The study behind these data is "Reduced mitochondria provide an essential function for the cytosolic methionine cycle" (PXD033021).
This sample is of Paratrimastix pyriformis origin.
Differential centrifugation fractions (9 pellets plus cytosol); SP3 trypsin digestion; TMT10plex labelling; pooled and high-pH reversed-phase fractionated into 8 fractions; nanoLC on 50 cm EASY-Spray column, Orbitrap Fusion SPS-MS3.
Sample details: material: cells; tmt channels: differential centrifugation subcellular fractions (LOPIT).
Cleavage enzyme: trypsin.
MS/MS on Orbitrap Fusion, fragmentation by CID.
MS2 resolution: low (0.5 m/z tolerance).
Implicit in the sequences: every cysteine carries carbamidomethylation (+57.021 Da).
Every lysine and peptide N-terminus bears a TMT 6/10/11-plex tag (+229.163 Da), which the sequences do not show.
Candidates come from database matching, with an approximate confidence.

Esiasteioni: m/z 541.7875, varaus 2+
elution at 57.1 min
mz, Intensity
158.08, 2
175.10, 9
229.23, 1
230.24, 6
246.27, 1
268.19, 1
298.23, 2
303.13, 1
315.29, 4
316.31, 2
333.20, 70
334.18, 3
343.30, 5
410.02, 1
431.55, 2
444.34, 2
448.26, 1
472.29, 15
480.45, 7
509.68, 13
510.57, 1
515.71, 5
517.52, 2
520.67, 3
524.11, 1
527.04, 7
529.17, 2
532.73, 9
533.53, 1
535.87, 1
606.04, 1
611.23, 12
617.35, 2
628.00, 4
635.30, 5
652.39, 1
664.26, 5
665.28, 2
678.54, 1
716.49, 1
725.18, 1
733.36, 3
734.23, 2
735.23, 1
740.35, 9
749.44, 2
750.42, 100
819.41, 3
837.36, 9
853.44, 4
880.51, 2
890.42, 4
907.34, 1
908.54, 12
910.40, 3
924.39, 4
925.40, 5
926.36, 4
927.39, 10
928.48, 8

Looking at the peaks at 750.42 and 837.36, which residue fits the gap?
The residue matching the gap of 86.94 is serine (S), residue mass 87.03.

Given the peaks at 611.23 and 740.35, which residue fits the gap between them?
gap=129.12; residue=glutamate (E); residue mass=129.04

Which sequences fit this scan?
* LEYDSAR - 99%

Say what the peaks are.
750.42 b4; 333.20 y3; 472.29 b2; 908.54 b6; 611.23 y5; 532.73 parent-H2O^2; 175.10 y1; 837.36 b5; 740.35 y6; 343.30 b1; 635.30 b3; 890.42 b6-H2O; 315.29 a1; 819.41 b5-H2O; 880.51 a6; 158.08 y1-NH3; 617.35 b3-H2O